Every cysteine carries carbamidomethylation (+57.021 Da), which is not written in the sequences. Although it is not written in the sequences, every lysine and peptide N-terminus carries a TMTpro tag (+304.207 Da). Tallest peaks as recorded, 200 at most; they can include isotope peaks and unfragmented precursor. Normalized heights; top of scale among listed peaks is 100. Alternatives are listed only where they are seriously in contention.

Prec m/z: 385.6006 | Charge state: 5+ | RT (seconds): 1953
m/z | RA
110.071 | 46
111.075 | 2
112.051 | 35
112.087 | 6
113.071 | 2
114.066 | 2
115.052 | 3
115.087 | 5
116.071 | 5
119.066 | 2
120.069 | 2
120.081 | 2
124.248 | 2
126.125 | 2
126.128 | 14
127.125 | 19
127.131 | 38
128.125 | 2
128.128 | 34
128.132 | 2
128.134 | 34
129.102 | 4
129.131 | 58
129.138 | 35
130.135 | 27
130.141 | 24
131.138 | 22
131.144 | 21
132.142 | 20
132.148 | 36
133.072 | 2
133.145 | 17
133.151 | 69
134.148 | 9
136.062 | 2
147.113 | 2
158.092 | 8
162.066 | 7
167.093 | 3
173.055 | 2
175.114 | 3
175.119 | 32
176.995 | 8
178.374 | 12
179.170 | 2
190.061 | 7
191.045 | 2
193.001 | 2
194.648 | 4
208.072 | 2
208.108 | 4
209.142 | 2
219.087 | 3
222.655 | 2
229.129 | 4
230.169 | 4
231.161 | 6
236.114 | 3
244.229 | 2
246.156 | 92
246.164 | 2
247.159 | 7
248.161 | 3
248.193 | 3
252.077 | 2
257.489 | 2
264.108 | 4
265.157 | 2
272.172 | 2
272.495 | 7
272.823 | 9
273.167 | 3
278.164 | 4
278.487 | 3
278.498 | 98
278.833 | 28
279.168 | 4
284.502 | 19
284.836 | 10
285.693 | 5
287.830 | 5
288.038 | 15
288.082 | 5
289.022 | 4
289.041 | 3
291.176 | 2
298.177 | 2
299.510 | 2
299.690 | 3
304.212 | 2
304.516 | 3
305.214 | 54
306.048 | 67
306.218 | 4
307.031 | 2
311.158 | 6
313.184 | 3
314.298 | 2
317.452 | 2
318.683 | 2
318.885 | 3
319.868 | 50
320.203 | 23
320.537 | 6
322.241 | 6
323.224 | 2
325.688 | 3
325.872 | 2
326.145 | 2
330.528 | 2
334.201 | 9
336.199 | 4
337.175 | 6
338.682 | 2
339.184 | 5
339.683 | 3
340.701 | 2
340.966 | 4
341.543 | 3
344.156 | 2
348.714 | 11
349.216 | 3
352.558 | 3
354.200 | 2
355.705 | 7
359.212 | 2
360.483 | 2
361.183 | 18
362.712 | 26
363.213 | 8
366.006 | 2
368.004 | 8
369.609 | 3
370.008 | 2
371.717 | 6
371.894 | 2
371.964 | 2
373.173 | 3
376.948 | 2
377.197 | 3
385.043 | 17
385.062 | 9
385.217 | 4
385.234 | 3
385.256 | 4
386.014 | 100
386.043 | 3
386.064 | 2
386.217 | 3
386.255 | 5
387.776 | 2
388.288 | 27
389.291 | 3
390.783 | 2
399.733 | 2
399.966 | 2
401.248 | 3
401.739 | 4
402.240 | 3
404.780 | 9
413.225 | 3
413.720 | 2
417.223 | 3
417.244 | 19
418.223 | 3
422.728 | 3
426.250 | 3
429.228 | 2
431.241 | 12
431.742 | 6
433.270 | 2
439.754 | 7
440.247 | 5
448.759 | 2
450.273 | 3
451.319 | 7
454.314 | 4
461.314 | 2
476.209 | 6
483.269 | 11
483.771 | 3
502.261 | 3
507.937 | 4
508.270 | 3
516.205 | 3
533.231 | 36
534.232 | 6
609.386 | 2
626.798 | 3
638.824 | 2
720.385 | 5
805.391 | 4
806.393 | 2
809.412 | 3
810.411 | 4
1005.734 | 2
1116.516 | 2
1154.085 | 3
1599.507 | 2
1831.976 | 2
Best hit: RHS[+79.9663]GHKGDDAR
Probability: 99%
Not ruled out: n/a
Modified residues: phosphorylation on S3
Chemical formula: C64[13C]14H129N24[15N]4O26P
Calculated mass: 1922.9722 Da
Mass error: -2.9 ppm
Share of listed intensity explained: 48%
Backbone bonds with an ion: 8 of 10
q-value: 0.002
Precursor neutral mass: 1922.967 Da
Peaks accounted for: 246.16 -> y2; 133.15 -> tag reporter; 129.13 -> tag reporter; 305.21 -> intact tag; 110.07 -> H immonium; 127.13 -> tag reporter; 132.15 -> tag reporter; 533.23 -> y5; 129.14 -> tag reporter; 128.13 -> tag reporter; 128.13 -> tag reporter; 175.12 -> y1; 130.14 -> tag reporter; 362.71 -> b4-H3PO4 2+; 130.14 -> tag reporter; 131.14 -> tag reporter; 131.14 -> tag reporter; 132.14 -> tag reporter; 127.13 -> tag reporter; 361.18 -> y3; 133.15 -> tag reporter; 126.13 -> tag reporter; 431.24 -> b5-H3PO4 2+; 483.27 -> y6 2+; 334.20 -> b3-H3PO4 2+; 134.15 -> tag reporter; 158.09 -> y1-NH3; 363.21 -> b4-H3PO4 2+ iso1; 247.16 -> y2 iso1; 476.21 -> y4; 112.09 -> R-NH3 immonium; 431.74 -> b5-H3PO4 2+ iso1; 231.16 -> b1 2+; 534.23 -> y5 iso1; 720.39 -> KGDD internal; 288.08 -> GDD internal; 306.22 -> intact tag iso1; 229.13 -> y2-NH3; 483.77 -> y6 2+ iso1; 516.21 -> y5-NH3; 299.69 -> b2 2+; 366.01 -> precursor-H3PO4 5+; 128.13 -> tag reporter; 461.31 -> b1; 126.13 -> tag reporter; 111.08 -> H immonium iso1; 344.16 -> y3-NH3; 291.18 -> b2-NH3 2+; 128.13 -> tag reporter

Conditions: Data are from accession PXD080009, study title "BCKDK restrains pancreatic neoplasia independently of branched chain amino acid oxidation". Origin (species): Mus musculus. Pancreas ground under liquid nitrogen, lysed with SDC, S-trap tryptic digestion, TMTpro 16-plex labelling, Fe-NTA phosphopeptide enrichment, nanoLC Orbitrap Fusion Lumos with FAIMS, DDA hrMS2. The sample: material: pancreas tissue; extract: phosphopeptide enrichment (Fe-NTA). The protein sample was treated with trypsin for digestion. Instrument: Orbitrap Fusion Lumos, HCD.